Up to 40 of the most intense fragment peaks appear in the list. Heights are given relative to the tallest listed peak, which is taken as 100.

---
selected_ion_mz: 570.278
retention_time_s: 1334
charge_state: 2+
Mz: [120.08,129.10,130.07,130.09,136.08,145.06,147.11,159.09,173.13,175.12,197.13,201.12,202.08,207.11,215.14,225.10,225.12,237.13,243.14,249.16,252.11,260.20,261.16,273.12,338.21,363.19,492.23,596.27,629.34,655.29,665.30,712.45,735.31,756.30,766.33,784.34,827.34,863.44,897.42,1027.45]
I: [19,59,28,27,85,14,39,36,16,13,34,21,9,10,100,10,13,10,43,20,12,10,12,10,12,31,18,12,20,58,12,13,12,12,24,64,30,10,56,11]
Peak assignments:
147.11 y1
363.19 y3
492.23 y4
655.29 y5
784.34 y6
897.42 y7
243.14 b2
129.10 y1-18
130.09 y1-17
766.33 y6-18
225.12 b2-18
338.21 b3-18
215.14 a2
136.08 imm Y
Peptide call: ELLEYESEK (high)
Calculated mass: 1138.5394 Da; Share of listed intensity explained: 60%; Precursor neutral mass: 1138.541 Da; Residues whose order the peaks leave open: E1-L2, S7-E8

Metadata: Sample details: organism: Plasmodium falciparum; strain: NF54; extract: streptavidin pull-down of biotinylated proteins; method: nanoLC-MS/MS Orbitrap Exploris 480 DDA positive mode. The sample was digested using trypsin. These are HCD spectra.